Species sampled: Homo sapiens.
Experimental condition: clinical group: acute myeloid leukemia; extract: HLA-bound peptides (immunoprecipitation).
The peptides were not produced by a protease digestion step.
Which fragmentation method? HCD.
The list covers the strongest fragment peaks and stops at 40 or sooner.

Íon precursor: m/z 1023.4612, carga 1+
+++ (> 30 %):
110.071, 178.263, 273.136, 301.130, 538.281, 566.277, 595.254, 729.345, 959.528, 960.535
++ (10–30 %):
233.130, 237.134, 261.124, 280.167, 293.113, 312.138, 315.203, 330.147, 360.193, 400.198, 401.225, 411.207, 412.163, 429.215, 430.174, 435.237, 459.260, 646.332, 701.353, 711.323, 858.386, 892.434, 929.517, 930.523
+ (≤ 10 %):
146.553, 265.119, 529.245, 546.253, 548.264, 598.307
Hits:
1. MPTVHYEF | 0.99
Mods: none
Chemical formula: C48H66N10O13S
Matched intensity: 43%
Cleavages seen: 6 of 7
Protein match: Actin-like protein 6A (ACTL6A, O96019)
Location: 282-289
Observed mass: 1022.454 Da
Order not fixed by the main ion series: P2-T3
Annotated peaks:
H immonium: 110.07
b3: 330.15
internal VHY: 400.20
a4: 401.23
b4-H2O: 411.21
internal HYE-H2O: 412.16
b4: 429.22
internal HYE: 430.17
internal PTVH: 435.24
internal VHYE: 529.25
a5: 538.28
b5-H2O: 548.26
b5: 566.28
y4: 595.25
b6-H2O: 711.32
b6: 729.35
b7: 858.39
y7: 892.43